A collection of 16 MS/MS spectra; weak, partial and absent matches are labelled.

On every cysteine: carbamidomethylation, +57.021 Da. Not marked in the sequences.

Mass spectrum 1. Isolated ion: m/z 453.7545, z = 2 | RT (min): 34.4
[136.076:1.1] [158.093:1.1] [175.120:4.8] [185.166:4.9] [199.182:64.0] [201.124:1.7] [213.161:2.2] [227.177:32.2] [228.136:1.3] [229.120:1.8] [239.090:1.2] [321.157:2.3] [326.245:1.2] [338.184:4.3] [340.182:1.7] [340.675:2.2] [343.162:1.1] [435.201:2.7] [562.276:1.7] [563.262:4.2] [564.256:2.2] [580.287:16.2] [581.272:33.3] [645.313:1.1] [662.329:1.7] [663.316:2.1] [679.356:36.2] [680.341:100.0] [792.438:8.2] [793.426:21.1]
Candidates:
1) LLVQ[+0.9840]NYR (leaning)
2) LLVQN[+0.9840]YR (doubtful)
Localization is not certain.
Source protein: Carbonic anhydrase 14 (CA14, Q9ULX7) | Species: Homo sapiens
Ions assigned for the first candidate:
136.076	imm(Y)
158.093	y1-NH3
175.120	y1
185.166	int(LV-CO)
199.182	a2
201.124	int(VQ[+0.9840]-CO)
213.161	int(LV)
227.177	b2
229.120	int(VQ[+0.9840])
321.157	y2-NH3
326.245	b3
338.184	y2
340.675	y5(2+)
343.162	int(VQ[+0.9840]N)
435.201	y3-NH3
563.262	y4-H2O
581.272	y4
663.316	y5-NH3
680.341	y5
793.426	y6

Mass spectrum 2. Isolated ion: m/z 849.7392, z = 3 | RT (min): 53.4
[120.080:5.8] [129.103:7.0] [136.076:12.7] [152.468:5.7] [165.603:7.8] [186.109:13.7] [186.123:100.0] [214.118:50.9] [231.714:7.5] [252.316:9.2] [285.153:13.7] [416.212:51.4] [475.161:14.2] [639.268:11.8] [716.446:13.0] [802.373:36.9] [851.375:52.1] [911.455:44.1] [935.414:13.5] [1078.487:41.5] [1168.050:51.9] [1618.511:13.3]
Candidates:
1) NVADYYPEYKLLFEGAGSNPGDK (fairly confident)
Mods: none | Molecular formula: C116H167N27O38 | Source protein: V-type proton ATPase subunit d 1 (ATP6V0D1, P61421) | Species: Homo sapiens | Residues whose order the peaks leave open: N1-V2, D4-Y6, P7-L12, F13-E14, G15-N19, P20-K23
Ions assigned:
120.080	imm(F)
129.103	y1-H2O
136.076	imm(Y)
186.123	a2
214.118	b2
285.153	b3
416.212	y4
802.373	y9
911.455	y17(2+)
1078.487	y11

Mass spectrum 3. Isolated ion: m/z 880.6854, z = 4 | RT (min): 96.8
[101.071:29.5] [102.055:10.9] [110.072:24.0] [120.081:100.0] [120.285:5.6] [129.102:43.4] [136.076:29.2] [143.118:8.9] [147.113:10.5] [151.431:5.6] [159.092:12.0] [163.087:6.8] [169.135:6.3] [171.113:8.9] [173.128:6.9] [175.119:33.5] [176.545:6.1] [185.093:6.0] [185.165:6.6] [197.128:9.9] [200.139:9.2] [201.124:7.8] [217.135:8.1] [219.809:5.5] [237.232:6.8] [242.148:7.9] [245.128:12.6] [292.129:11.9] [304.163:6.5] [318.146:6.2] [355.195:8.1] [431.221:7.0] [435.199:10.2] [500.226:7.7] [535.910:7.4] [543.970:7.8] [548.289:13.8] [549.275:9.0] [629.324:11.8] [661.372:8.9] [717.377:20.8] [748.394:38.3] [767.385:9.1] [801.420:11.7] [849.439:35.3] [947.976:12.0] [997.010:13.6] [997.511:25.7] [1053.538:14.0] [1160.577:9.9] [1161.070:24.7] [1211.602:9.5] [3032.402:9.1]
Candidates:
1) KLADQCTGLQGFLVFHSFGGGTGSGFTSLLMER at M+1 (leaning)
2) KLADQ[+0.9840]CTGLQGFLVFHSFGGGTGSGFTSLLMER (doubtful)
3) KLADQCTGLQ[+0.9840]GFLVFHSFGGGTGSGFTSLLMER (doubtful)
Ions assigned for the first candidate:
101.071	imm(Q)
102.055	imm(E)
110.072	imm(H)
120.081	imm(F)
175.119	y1
292.129	int(SFG)
304.163	y2
435.199	y3
548.289	y4
549.275	b10-H2O(2+)
661.372	y5
748.394	y6
849.439	y7
1053.538	y9

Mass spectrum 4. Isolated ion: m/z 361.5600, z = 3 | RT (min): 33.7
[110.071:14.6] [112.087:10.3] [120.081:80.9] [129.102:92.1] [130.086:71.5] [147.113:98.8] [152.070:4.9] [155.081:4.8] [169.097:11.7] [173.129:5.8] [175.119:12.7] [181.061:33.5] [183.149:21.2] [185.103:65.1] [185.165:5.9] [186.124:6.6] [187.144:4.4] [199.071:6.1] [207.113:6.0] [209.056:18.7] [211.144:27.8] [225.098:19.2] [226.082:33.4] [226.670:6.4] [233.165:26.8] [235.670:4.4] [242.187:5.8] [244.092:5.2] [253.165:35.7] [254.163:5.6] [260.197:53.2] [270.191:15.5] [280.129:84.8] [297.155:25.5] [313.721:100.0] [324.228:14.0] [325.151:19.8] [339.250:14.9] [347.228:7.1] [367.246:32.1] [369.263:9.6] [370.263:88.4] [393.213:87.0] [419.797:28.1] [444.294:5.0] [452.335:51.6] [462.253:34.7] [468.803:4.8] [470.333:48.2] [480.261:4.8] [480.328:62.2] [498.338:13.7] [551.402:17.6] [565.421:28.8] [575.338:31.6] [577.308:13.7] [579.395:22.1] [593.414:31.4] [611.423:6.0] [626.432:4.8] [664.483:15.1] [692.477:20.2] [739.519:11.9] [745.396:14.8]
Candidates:
1) ENVIRPILK at M+1 (fairly confident)
Mods: none | Molecular formula: C49H88N14O13 | Source protein: Mitochondrial disaggregase (CLPB, Q9H078) | Species: Homo sapiens | Residues whose order the peaks leave open: E1-N2
Ions assigned:
112.087	imm(R-NH3)
129.102	y1-H2O
130.086	y1-NH3
147.113	y1
187.144	y3(2+)
226.082	b2-H2O
235.670	y4(2+)
242.187	y2-H2O
244.092	b2
260.197	y2
313.721	y5(2+)
324.228	int(PIL)
325.151	b3-H2O
367.246	int(IRP)
369.263	int(VIR)
370.263	y6(2+)
419.797	y7(2+)
470.333	y4
480.328	int(IRPI)
626.432	y5
739.519	y6

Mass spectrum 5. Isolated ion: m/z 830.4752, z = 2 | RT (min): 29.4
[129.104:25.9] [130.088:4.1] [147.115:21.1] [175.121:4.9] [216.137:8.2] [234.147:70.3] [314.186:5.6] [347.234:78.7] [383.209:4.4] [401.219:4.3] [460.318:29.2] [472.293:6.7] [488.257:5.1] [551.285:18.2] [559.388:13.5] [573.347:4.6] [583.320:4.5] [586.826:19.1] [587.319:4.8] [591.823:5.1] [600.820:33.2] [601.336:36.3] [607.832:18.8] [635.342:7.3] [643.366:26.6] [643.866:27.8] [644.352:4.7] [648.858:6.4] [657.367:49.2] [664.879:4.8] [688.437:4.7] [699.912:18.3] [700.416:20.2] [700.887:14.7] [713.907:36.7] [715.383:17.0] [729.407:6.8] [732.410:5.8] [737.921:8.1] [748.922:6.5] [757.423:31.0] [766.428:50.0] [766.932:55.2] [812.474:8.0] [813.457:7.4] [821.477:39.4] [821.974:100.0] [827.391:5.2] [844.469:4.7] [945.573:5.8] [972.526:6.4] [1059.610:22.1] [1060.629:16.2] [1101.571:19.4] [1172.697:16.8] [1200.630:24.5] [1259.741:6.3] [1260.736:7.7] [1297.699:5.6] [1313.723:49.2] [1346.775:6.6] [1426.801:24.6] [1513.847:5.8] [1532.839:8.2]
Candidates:
1) KGQSSINKEEVILSK (confident)
Mods: none | Molecular formula: C71H126N20O25 | Source protein: Outer kinetochore KNL1 complex subunit KNL1 (KNL1, Q8NG31) | Species: Homo sapiens | Residues whose order the peaks leave open: K8-E9
Ions assigned:
129.104	y1-H2O
130.088	y1-NH3
147.115	y1
216.137	y2-H2O
234.147	y2
314.186	b3
347.234	y3
383.209	b4-H2O
401.219	b4
460.318	y4
488.257	b5
551.285	b10(2+)
559.388	y5
573.347	a6
583.320	b6-H2O
591.823	b11-H2O(2+)
600.820	b11(2+)
601.336	b6
648.858	b12-NH3(2+)
657.367	b12(2+)
664.879	y12-H2O(2+)
688.437	y6
713.907	b13(2+)
715.383	b7
729.407	y13-NH3(2+)
737.921	y13(2+)
748.922	b14-NH3(2+)
757.423	b14(2+)
766.428	y14(2+)
766.932	y14(2+) M+1
821.477	p-H2O(2+)
821.974	p-NH3(2+)
945.573	y8
972.526	b9
1059.610	y9
1101.571	b10
1172.697	y10
1200.630	b11
1259.741	y11
1260.736	y11 M+1
1313.723	b12
1346.775	y12
1426.801	b13
1513.847	b14

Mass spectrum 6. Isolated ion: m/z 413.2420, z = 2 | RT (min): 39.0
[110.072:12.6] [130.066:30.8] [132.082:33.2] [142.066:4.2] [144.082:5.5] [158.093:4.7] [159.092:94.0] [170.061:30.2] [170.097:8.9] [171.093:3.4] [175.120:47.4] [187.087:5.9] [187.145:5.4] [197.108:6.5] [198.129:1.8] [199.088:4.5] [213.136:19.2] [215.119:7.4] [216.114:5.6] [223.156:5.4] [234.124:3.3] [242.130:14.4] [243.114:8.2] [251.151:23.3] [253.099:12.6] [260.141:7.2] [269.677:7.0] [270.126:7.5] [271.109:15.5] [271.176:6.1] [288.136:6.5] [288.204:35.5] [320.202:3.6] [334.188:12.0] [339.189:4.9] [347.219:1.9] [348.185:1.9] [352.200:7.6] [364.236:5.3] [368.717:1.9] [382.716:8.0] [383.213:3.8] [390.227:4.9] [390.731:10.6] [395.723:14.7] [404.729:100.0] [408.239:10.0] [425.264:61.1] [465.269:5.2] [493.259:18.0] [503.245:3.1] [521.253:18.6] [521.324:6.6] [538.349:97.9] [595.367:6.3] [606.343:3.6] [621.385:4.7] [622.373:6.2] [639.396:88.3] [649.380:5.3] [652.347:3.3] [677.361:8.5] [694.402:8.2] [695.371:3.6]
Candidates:
1) WTLHLR (confident)
Mods: none | Molecular formula: C39H60N12O8 | Source protein: T-cell surface protein tactile (CD96, P40200) | Species: Homo sapiens | Residues whose order the peaks leave open: none
Ions assigned:
110.072	imm(H)
158.093	y1-NH3
159.092	imm(W)
175.120	y1
223.156	int(LH-CO)
251.151	int(LH)
260.141	a2
269.677	y4(2+)
270.126	b2-H2O
271.176	y2-NH3
288.136	b2
288.204	y2
320.202	y5(2+)
334.188	int(TLH-H2O)
352.200	int(TLH)
364.236	int(LHL)
383.213	b3-H2O
404.729	p-NH3(2+)
408.239	y3-NH3
425.264	y3
521.324	y4-NH3
538.349	y4
621.385	y5-H2O
622.373	y5-NH3
639.396	y5

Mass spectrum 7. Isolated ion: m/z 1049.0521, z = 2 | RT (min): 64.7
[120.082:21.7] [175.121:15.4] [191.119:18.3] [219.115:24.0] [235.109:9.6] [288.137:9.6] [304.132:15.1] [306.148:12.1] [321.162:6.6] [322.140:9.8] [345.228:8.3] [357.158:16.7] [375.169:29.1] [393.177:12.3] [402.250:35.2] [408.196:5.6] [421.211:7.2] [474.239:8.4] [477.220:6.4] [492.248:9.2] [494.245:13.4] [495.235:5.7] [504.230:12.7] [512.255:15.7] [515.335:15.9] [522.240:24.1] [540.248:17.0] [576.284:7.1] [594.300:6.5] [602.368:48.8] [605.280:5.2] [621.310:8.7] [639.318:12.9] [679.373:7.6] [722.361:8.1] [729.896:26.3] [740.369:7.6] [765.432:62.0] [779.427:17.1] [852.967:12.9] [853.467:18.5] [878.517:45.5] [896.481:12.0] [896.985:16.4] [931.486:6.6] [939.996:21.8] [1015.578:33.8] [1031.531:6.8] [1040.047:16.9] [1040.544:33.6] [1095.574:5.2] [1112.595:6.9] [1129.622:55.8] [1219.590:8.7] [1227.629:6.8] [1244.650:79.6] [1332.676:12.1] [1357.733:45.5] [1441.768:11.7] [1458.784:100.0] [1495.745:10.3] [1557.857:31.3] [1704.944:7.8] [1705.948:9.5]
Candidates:
1) AFSSFVTLDNHLYSLGGLR (confident)
Mods: none | Molecular formula: C96H145N25O28 | Source protein: Kelch domain-containing protein 8A (KLHDC8A, Q8IYD2) | Species: Homo sapiens | Residues whose order the peaks leave open: A1-F2, G17-L18
Ions assigned:
120.082	imm(F)
175.121	y1
191.119	a2
219.115	b2
235.109	int(FS)
288.137	b3-H2O
304.132	int(FSS-H2O)
306.148	b3
322.140	int(FSS)
345.228	y3
375.169	b4-H2O
393.177	b4
402.250	y4
421.211	int(SSFV)
512.255	a5
515.335	y5
522.240	b5-H2O
540.248	b5
602.368	y6
621.310	b6-H2O
639.318	b6
679.373	y12(2+)
722.361	b7-H2O
729.896	y13(2+)
740.369	b7
765.432	y7
779.427	y14(2+)
852.967	y15(2+)
853.467	y15(2+) M+1
878.517	y8
896.481	y16(2+)
896.985	y16(2+) M+1
931.486	y17-NH3(2+)
939.996	y17(2+)
1015.578	y9
1040.047	p-H2O(2+)
1040.544	p-NH3(2+)
1112.595	y10-NH3
1129.622	y10
1219.590	b11
1227.629	y11-NH3
1244.650	y11
1332.676	b12
1357.733	y12
1441.768	y13-NH3
1458.784	y13
1495.745	b13
1557.857	y14

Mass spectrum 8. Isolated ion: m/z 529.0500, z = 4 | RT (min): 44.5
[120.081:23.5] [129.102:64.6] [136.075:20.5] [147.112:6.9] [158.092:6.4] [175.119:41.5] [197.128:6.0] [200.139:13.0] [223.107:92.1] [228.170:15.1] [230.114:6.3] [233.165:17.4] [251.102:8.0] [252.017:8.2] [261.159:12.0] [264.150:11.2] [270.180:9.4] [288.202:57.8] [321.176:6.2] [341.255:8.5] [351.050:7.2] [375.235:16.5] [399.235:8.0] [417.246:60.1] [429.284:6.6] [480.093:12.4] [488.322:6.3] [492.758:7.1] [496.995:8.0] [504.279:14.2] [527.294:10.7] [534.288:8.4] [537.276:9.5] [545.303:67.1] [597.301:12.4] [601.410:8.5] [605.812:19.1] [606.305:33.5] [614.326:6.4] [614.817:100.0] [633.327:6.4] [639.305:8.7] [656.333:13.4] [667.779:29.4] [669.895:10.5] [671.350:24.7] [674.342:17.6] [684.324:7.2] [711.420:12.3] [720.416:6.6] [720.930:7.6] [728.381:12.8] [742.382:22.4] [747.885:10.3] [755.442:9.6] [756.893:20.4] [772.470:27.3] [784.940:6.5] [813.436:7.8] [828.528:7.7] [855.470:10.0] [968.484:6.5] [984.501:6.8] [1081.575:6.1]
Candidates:
1) VKLFIGNLPREATEQEIR (confident)
Mods: none | Molecular formula: C94H157N27O28 | Residues whose order the peaks leave open: P9-A12
Ions assigned:
120.081	imm(F)
158.092	y1-NH3
175.119	y1
228.170	b2
233.165	int(LF-CO)
261.159	int(LF)
264.150	y4-H2O(2+)
288.202	y2
341.255	b3
399.235	y3-H2O
417.246	y3
488.322	b4
504.279	y17(4+)
527.294	y4-H2O
545.303	y4
601.410	b5
605.812	y10-H2O(2+)
606.305	y10-NH3(2+)
614.817	y10(2+)
656.333	y5-H2O
669.895	b12(2+)
671.350	y11(2+)
674.342	y5
711.420	b13-H2O(2+)
720.416	b13(2+)
728.381	y12(2+)
747.885	y13-H2O(2+)
755.442	b7-NH3
756.893	y13(2+)
772.470	b7
784.940	b14(2+)
813.436	y14(2+)

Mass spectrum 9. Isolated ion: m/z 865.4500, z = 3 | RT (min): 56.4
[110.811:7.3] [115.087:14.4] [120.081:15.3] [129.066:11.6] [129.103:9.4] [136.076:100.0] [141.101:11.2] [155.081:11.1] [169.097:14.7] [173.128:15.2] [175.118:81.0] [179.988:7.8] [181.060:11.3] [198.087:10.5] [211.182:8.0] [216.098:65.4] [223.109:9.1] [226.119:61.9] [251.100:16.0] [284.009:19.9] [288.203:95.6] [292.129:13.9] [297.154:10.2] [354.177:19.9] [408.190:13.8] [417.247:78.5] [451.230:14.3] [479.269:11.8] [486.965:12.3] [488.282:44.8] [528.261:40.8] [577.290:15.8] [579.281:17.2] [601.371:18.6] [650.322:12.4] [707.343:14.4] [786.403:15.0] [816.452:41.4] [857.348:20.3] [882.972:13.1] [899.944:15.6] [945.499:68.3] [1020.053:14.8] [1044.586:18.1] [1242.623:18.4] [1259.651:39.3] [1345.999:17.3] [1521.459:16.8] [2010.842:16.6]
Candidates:
1) YSSQLSQVQSLITNVESQLAEIR at M+1 (tentative)
2) YSSQLSQVQ[+0.9840]SLITNVESQLAEIR (doubtful)
3) YSSQLSQ[+0.9840]VQSLITNVESQLAEIR (doubtful)
Ions assigned for the first candidate:
136.076	imm(Y)
175.118	y1
198.087	int(SQ-H2O)
216.098	int(SQ)
223.109	a2
251.100	b2
288.203	y2
417.247	y3
488.282	y4
579.281	b5
601.371	y5
816.452	y7
945.499	y8
1044.586	y9
1242.623	y11-NH3
1259.651	y11

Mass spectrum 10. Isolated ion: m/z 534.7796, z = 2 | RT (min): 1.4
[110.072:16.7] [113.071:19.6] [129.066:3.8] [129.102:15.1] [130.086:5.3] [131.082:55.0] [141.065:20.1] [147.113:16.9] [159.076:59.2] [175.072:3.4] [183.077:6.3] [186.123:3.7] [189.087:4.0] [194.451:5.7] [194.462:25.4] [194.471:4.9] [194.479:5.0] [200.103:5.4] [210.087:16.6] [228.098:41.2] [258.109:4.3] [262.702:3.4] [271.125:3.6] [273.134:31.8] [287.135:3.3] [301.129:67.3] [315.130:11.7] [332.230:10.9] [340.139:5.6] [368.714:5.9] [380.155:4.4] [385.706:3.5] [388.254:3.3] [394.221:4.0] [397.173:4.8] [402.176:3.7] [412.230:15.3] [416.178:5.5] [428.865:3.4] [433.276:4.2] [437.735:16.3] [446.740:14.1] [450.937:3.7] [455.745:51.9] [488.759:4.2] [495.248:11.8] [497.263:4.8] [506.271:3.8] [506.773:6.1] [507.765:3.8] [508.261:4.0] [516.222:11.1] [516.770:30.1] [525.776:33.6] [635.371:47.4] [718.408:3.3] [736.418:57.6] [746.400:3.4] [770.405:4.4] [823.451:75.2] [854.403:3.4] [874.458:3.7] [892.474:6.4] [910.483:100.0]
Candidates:
1) GTSSTTTTGKK (confident)
Mods: none | Molecular formula: C42H77N13O19 | Source protein: Plasminogen (PLG, P00747) | Species: Homo sapiens | Residues whose order the peaks leave open: G9-K10
Ions assigned:
129.102	y1-H2O
130.086	y1-NH3
131.082	a2
141.065	b2-H2O
147.113	y1
159.076	b2
175.072	int(SS)
186.123	int(GK)
189.087	int(TS)
228.098	b3-H2O
315.130	b4-H2O
332.230	y3
368.714	y7(2+)
412.230	y8(2+)
416.178	b5-H2O
433.276	y4
446.740	y9-H2O(2+)
455.745	y9(2+)
497.263	y10-H2O(2+)
506.271	y10(2+)
525.776	p-H2O(2+)
635.371	y6
718.408	y7-H2O
736.418	y7
823.451	y8
892.474	y9-H2O
910.483	y9

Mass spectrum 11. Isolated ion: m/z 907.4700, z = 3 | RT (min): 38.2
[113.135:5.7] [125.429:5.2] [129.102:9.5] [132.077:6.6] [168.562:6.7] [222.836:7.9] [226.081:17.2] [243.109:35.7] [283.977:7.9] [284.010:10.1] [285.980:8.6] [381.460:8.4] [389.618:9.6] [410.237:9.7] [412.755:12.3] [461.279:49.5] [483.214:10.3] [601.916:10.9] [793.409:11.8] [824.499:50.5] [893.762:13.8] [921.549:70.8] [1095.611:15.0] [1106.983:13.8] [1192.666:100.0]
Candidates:
1) NQSPTEAEKPASSSLPSSPPPQLLTR at M+1 (tentative)
Ions assigned:
226.081	b2-NH3
243.109	b2
412.755	y7(2+)
461.279	y8(2+)
824.499	y7
921.549	y8
1095.611	y10
1192.666	y11

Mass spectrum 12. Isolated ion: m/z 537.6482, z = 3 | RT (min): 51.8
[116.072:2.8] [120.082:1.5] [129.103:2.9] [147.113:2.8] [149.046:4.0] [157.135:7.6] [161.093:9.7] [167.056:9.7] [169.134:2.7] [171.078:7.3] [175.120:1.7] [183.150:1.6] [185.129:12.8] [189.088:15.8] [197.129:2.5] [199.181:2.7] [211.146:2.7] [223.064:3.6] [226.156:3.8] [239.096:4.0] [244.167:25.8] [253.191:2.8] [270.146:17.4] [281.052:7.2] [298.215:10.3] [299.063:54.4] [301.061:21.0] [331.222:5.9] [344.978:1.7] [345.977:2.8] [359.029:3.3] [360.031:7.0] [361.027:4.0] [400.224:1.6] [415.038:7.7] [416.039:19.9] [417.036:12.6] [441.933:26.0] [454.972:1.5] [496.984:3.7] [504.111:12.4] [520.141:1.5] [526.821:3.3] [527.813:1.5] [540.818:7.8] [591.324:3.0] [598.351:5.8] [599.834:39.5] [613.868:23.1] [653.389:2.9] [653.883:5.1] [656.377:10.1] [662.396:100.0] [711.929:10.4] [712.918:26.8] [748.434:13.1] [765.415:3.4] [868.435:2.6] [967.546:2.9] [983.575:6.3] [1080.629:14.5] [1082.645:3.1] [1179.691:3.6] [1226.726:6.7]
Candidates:
1) TSVPPFNLRELLPK (fairly confident)
Mods: none | Molecular formula: C75H123N19O20 | Source protein: Carbonic anhydrase 14 (CA14, Q9ULX7) | Species: Homo sapiens | Residues whose order the peaks leave open: T1-S2, P5-L12
Ions assigned:
120.082	imm(F)
129.103	y1-H2O
147.113	y1
161.093	a2
171.078	b2-H2O
189.088	b2
226.156	y2-H2O
244.167	y2
270.146	b3-H2O
441.933	y11(3+)
613.868	y10(2+)
653.389	y11-H2O(2+)
653.883	y11-NH3(2+)
662.396	y11(2+)
711.929	y12(2+)
1226.726	y10

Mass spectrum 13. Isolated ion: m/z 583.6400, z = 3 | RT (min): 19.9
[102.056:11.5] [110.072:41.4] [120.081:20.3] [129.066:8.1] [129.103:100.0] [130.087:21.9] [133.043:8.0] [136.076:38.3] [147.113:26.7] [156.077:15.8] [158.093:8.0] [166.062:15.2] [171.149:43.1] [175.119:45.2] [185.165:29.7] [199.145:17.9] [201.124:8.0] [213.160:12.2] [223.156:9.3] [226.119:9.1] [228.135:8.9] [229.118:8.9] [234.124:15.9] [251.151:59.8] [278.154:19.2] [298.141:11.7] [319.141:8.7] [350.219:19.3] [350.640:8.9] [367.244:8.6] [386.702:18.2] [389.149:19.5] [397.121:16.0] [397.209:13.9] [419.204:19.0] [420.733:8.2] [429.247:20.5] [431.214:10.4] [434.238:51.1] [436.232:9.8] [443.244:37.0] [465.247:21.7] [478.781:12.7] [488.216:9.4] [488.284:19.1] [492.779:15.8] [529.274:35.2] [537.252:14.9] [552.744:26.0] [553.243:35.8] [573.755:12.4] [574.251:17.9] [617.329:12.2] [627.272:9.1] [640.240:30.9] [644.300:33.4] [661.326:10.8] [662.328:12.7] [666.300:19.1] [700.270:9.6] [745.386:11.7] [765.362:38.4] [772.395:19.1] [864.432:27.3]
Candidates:
1) KREDDKLVVECVMK (confident)
Mods: only the fixed ones | Molecular formula: C73H129N21O24S2 | Source protein: Fatty acid-binding protein, adipocyte (FABP4, P15090) | Species: Homo sapiens | Residues whose order the peaks leave open: K1-D4, C11-V12
Ions assigned:
102.056	imm(E)
129.103	y1-H2O
130.087	y1-NH3
133.043	imm(C(cam))
147.113	y1
278.154	y2
386.702	b6(2+)
389.149	int(VEC)
434.238	b7-H2O(2+)
443.244	b7(2+)
488.216	int(VVEC)
492.779	b8(2+)
529.274	b4
537.252	y4
627.272	b5-NH3
644.300	b5
666.300	y5
765.362	y6
772.395	b6
864.432	y7

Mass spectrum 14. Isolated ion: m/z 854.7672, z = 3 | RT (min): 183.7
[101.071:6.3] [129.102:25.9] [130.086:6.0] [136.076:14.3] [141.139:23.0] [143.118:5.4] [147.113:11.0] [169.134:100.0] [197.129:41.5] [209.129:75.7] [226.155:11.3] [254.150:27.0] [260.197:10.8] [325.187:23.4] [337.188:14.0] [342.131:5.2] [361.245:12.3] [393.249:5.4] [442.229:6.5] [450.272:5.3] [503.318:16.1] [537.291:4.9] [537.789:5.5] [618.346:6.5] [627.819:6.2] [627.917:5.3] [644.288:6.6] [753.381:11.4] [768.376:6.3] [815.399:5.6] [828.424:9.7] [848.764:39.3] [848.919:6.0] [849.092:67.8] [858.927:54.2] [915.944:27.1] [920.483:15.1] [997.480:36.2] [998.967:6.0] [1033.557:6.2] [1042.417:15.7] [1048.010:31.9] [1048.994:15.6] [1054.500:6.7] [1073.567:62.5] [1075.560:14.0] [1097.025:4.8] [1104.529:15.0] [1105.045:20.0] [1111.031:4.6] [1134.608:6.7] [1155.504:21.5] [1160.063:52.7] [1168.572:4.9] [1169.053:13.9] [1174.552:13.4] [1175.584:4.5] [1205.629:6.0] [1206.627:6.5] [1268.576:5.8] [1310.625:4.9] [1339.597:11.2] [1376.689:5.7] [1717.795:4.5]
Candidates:
1) [+42.0106]-AIQLTYNPDESSKPNMIDAATLK (confident)
Mods: acetylation on the N-terminus | Molecular formula: C111H180N28O39S | Source protein: Fibrinogen gamma chain (FGG, P02679) | Species: Homo sapiens | Residues whose order the peaks leave open: A1-I2, Q3-L4, P8-K13, P14-I17
Ions assigned:
101.071	imm(Q)
129.102	y1-H2O
130.086	y1-NH3
136.076	imm(Y)
147.113	y1
209.129	b2-H2O
226.155	int(KP)
260.197	y2
337.188	b3-H2O
342.131	int(PDE)
361.245	y3
450.272	b4-H2O
503.318	y5
537.291	y10(2+)
537.789	y10(2+) M+1
618.346	y6
644.288	int(PDESSK)
828.424	b7-H2O
848.764	p-H2O(3+)
849.092	p-NH3(3+)
858.927	y16(2+)
915.944	y17(2+)
997.480	y18(2+)
1048.010	y19(2+)
1073.567	y10
1160.063	y21-NH3(2+)
1168.572	y21(2+)

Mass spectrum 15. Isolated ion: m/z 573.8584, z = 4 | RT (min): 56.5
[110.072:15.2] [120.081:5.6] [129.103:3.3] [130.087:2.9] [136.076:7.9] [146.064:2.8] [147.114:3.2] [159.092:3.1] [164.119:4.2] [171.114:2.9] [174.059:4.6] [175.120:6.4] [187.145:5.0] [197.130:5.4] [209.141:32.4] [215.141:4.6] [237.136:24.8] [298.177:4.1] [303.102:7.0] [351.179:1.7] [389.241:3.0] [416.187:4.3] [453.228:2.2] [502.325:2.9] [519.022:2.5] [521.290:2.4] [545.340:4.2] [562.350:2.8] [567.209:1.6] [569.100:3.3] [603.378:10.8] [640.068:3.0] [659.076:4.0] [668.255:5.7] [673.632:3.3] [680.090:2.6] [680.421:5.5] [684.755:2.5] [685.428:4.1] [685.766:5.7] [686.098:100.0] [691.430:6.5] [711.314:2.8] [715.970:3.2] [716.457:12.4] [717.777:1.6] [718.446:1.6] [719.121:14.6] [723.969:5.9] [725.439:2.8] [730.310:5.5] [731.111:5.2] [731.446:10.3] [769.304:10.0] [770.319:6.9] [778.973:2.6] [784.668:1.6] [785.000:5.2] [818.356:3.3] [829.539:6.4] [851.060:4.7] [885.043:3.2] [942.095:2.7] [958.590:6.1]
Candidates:
1) HVPGWLRPLLRPLAWLVLR (fairly confident)
Mods: none | Molecular formula: C112H178N32O20 | Source protein: Dehydrogenase/reductase SDR family member 13 (DHRS13, Q6UX07) | Species: Homo sapiens | Residues whose order the peaks leave open: P3-R7, P8-L18
Ions assigned:
110.072	imm(H)
159.092	imm(W)
175.120	y1
197.130	int(VP)
209.141	a2
237.136	b2
680.421	int(PLAWLV)
686.098	y17(3+)
719.121	y18(3+)
723.969	y12(2+)

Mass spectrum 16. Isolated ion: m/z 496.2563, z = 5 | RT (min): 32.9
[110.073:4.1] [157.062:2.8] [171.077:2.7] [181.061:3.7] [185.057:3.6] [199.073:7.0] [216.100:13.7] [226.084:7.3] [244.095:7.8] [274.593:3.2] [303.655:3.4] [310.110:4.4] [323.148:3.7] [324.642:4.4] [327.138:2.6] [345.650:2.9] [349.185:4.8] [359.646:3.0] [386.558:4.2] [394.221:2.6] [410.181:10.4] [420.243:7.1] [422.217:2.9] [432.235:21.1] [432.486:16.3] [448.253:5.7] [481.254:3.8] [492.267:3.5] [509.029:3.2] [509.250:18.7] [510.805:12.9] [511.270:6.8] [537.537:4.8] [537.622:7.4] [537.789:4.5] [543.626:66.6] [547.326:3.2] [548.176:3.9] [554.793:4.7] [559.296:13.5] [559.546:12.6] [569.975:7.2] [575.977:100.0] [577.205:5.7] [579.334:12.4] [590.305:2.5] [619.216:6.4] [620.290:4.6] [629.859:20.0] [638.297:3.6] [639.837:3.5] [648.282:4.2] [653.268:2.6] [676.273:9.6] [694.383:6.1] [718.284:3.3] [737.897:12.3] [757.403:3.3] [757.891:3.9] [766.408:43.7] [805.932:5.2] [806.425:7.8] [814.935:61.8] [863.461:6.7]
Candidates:
1) NESGGHAVPPGSETHFRVAVVSSR (confident)
Mods: none | Molecular formula: C105H165N35O35 | Source protein: BolA-like protein 1 (BOLA1, Q9Y3E2) | Species: Homo sapiens | Residues whose order the peaks leave open: N1-E2, S3-A7, F16-A19, S22-R24
Ions assigned:
110.073	imm(H)
216.100	a2
226.084	b2-H2O
244.095	b2
323.148	int(GGHA)
327.138	b7(2+)
349.185	y3
386.558	y10(3+)
420.243	y11(3+)
448.253	y4
492.267	y13(3+)
510.805	y9(2+)
511.270	y14(3+)
543.626	y15(3+)
547.326	y5
575.977	y16(3+)
579.334	y10(2+)
629.859	y11(2+)
653.268	b7
694.383	y12(2+)
737.897	y13(2+)
757.403	y14-H2O(2+)
757.891	y14-NH3(2+)
766.408	y14(2+)
805.932	y15-H2O(2+)
806.425	y15-NH3(2+)
814.935	y15(2+)
863.461	y16(2+)

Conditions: Sample source (organism): Homo sapiens. The protein sample was treated with trypsin for digestion. Frag. method: HCD.